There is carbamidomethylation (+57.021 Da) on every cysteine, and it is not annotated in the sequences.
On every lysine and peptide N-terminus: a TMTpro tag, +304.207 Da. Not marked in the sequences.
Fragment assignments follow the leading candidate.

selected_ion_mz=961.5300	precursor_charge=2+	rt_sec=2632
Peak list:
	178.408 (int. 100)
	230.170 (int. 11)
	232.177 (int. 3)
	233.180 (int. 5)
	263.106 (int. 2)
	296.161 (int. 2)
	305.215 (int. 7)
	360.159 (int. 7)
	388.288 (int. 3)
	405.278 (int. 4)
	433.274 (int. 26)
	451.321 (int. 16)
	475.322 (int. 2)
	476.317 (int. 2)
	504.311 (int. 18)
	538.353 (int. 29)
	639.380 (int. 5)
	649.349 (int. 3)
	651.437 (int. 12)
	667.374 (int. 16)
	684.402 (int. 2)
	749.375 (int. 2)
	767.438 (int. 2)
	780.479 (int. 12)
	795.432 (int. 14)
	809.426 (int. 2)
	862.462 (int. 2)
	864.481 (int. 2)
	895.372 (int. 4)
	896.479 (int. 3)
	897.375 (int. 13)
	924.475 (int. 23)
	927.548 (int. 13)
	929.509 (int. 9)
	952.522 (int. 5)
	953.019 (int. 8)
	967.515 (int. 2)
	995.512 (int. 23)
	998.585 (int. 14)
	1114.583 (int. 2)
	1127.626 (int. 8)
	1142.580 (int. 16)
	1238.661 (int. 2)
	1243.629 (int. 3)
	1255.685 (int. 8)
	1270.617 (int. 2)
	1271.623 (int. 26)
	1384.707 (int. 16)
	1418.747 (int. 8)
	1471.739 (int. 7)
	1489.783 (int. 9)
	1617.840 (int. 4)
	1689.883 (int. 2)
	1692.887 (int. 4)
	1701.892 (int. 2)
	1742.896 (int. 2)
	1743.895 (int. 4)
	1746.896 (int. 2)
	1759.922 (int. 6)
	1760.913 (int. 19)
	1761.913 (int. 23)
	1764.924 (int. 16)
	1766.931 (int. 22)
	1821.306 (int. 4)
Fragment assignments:
| m/z | ion |
|---|---|
| 451.321 | y1 |
| 538.353 | y2 |
| 651.437 | y3 |
| 780.479 | y4 |
| 927.548 | y5 |
| 998.585 | y6 |
| 1127.626 | y7 |
| 1255.685 | y8 |
| 1418.747 | y9 |
| 1489.783 | y10 |
| 433.274 | b1 |
| 504.311 | b2 |
| 667.374 | b3 |
| 795.432 | b4 |
| 924.475 | b5 |
| 995.512 | b6 |
| 1142.580 | b7 |
| 1271.623 | b8 |
| 1384.707 | b9 |
| 1471.739 | b10 |
| 1238.661 | y8-NH3 |
| 405.278 | a1 |
| 476.317 | a2 |
| 639.380 | a3 |
| 767.438 | a4 |
| 896.479 | a5 |
| 967.515 | a6 |
| 1114.583 | a7 |
| 1243.629 | a8 |
| 952.522 | parent-H2O++ |
| 953.019 | parent-NH3++ |
| 305.215 | cleaved tag |
Candidates, best first:
1. QAYQEAFEISK - secure
PTMs: only the fixed ones
Chemical formula: C75[13C]14H138N16[15N]4O26
Matched intensity: 56%
Bonds covered: 10 of 10
Neutral mass: 1921.045 Da

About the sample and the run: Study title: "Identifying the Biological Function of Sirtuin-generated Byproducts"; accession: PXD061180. The biological material was derived from Homo sapiens. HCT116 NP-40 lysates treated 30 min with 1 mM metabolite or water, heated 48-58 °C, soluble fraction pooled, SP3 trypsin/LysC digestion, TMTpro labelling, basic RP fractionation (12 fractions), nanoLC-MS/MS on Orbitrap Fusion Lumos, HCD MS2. Sample conditions: strain: HCT116; material: cell lysate; extract: soluble fraction after 48-58 °C heat gradient; multiplexed treatments: water control, O-acetyl-ADP-ribose, ADP-ribose, nicotinamide, NAD, AMP (1 mM each). Cleavage enzyme: trypsin. Recorded with HCD fragmentation (instrument: Orbitrap Fusion Lumos).